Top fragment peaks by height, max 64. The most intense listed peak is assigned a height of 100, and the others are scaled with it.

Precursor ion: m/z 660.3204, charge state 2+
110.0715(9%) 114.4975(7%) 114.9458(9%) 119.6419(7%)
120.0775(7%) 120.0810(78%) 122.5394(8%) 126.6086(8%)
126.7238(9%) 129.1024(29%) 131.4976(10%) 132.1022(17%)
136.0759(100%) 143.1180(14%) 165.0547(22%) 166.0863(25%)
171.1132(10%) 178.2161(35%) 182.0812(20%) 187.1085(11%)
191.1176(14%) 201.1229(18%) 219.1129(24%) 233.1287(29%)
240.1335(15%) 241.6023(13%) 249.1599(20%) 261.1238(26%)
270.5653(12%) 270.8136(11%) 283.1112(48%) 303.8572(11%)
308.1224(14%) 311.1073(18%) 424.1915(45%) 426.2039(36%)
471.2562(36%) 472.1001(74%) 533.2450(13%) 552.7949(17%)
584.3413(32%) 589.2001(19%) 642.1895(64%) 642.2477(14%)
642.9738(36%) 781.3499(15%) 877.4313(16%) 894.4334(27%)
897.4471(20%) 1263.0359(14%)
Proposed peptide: M[Oxidation]YINDKLPYF
Reliability: high
Modified residues: oxidation on M1
Formula: C63H90N12O17S
Precursor error: -0.4 ppm
Bonds covered: 5 of 9
From protein: Ubiquitin carboxyl-terminal hydrolase 28 (USP28, Q96RU2)
Position in protein: 646-655
Organism: Homo sapiens
Residues the ladder does not order: M1-Y2, N4-K6, P8-Y9
Peak assignments: 120.0810 F immonium | 136.0759 Y immonium | 166.0863 y1 | 283.1112 a2 | 311.1073 b2 | 424.1915 b3 | 426.2039 y3 | 471.2562 int INDK | 781.3499 b6 | 894.4334 b7

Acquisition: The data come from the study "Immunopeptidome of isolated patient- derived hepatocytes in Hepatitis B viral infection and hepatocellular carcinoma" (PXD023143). Sampled organism(s): Homo sapiens. Sample conditions: extract: HLA-I bound peptides (immunoprecipitation). Note that the peptides were measured with no protease digestion. How were the spectra acquired? On Orbitrap Fusion Lumos, using HCD.